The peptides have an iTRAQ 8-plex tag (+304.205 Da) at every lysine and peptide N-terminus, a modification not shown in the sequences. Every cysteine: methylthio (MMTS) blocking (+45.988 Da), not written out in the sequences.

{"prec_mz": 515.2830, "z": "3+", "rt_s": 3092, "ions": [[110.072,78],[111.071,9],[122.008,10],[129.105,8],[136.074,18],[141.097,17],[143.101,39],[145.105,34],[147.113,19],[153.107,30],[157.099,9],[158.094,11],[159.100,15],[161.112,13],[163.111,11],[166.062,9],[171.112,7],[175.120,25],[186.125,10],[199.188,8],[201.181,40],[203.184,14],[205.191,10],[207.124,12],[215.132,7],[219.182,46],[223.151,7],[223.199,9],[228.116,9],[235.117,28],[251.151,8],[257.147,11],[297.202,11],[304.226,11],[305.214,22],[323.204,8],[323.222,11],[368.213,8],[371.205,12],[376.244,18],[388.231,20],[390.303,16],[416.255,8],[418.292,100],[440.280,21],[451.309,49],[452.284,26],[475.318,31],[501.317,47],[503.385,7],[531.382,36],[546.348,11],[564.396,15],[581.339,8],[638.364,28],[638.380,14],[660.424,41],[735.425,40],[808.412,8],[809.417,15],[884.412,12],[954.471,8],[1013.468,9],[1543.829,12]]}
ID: LLECPHLNVR [99%]
Modifications: only the fixed ones
Precursor error: -3.0 ppm
Explained intensity: 41%
Backbone bonds with an ion: 8 of 9
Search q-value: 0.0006
Protein match: Importin-4 (IPO4, Q8TEX9)
Fragment assignments: 175.12 is y1, 388.23 is y3, 501.32 is y4, 638.38 is y5, 735.43 is y6, 368.21 is y6++, 884.41 is y7, 1013.47 is y8, 418.29 is b1, 531.38 is b2, 660.42 is b3, 809.42 is b4, 158.09 is y1-NH3, 371.21 is y3-NH3, 390.30 is a1, 503.39 is a2, 110.07 is imm H, 305.21 is tag ion

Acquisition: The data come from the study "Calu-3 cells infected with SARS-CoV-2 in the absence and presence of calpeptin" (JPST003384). Biological source: Homo sapiens. Recorded for this sample: strain: Calu-3; material: cells. Enzymatic digestion was performed using trypsin. Instrument of acquisition: TripleTOF 5600.